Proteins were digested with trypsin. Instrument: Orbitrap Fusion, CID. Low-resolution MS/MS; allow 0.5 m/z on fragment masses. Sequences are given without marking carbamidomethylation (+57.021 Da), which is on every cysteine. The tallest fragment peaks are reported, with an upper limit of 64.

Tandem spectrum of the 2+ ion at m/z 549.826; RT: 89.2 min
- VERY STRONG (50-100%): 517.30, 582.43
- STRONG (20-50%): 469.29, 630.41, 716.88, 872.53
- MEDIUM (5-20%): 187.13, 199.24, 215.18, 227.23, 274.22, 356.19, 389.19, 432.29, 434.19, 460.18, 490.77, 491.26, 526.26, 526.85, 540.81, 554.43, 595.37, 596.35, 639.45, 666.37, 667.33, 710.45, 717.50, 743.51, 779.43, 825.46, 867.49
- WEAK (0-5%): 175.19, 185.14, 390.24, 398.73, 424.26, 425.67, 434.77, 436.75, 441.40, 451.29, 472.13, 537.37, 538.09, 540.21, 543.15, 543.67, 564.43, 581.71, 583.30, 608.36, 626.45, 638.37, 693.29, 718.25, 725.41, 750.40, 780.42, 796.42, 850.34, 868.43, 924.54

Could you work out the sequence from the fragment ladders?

The uncharged mass of the precursor at m/z 549.826 (2+) is 1097.637 Da.

y ladder as read from the C-terminus, with water plus a proton (19.018) as the base:
y1 175.19: +156.17 = R
y2 274.22: +99.03 = V
y3 389.19: +114.97 = D
y4 460.18: +70.99 = A
y5 517.30: +57.12 = G
y6 630.41: +113.11 = L/I
y7 743.51: +113.10 = L/I
y8 872.53: +129.02 = E
Remaining mass between the last y ion and MH+: 226.11 = tentatively E + P, or L/I + L/I, order unknown

Take a proton (1.007) as the start and read the b series from the N-terminus:
b2 227.23: +226.22 = tentatively E + P, or L/I + L/I, order unknown
b3 356.19: +128.96 = E
b4 469.29: +113.10 = L/I
b5 582.43: +113.14 = L/I
b6 639.45: +57.02 = G
b7 710.45: +71.00 = A
b8 825.46: +115.01 = D
b9 924.54: +99.08 = V
What is left from the last b ion to MH+ less water: 156.09 = R

Reading, N- to C-terminus: (226.22 Da)ELLGADVR (unresolved stretches are given as masses). L stands for leucine or isoleucine, which have the same mass.

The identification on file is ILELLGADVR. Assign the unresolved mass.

Gap 226.22 -> IL (226.168)
Calculated mass 1097.644 Da; observed 1097.637 Da.

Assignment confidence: 99%
Ions assigned:
y1 +R 175.19
y2 +V 274.22
y3 +D 389.19
y4 +A 460.18
y5 +G 517.30
y6 +L 630.41
y7 +L 743.51
y8 +E 872.53
y8(2+) 436.75
b2 +IL 227.23
b3 +E 356.19
b4 +L 469.29
b5 +L 582.43
b6 +G 639.45
b7 +A 710.45
b8 +D 825.46
b9 +V 924.54
y7-H2O 725.41
b4-H2O 451.29
b5-H2O 564.43
a2 199.24
a4 441.40
a5 554.43
prec-H2O(2+) 540.81
b5 isotope 583.30